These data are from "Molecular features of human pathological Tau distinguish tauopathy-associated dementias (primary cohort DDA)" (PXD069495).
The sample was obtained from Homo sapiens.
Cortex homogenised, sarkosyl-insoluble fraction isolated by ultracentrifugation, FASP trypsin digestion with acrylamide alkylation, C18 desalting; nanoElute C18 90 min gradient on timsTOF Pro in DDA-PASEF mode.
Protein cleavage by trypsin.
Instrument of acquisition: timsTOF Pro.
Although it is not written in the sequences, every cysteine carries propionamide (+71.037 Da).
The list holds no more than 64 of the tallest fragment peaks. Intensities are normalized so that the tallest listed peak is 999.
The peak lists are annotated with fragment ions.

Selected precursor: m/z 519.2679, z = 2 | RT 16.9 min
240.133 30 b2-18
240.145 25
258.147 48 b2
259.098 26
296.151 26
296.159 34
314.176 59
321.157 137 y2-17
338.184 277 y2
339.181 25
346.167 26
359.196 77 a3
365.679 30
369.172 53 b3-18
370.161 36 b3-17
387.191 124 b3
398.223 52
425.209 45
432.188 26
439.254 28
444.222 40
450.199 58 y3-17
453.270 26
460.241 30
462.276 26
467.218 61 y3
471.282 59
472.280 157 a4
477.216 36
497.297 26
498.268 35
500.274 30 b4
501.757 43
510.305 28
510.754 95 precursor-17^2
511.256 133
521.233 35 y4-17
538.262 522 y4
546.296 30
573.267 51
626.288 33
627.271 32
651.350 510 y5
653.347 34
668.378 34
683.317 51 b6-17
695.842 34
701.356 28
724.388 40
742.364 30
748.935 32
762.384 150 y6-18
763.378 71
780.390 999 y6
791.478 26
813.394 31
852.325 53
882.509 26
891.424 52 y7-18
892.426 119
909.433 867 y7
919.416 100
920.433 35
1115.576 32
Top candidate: KEEIAEYR (secure, 99%)
Modified residues: none
Elemental formula: C45H72N12O16
Monoisotopic mass: 1036.5189 Da
Mass error: +2.2 ppm
Share of listed intensity explained: 71%
Protein: Neurofilament medium polypeptide (NEFM, P07197)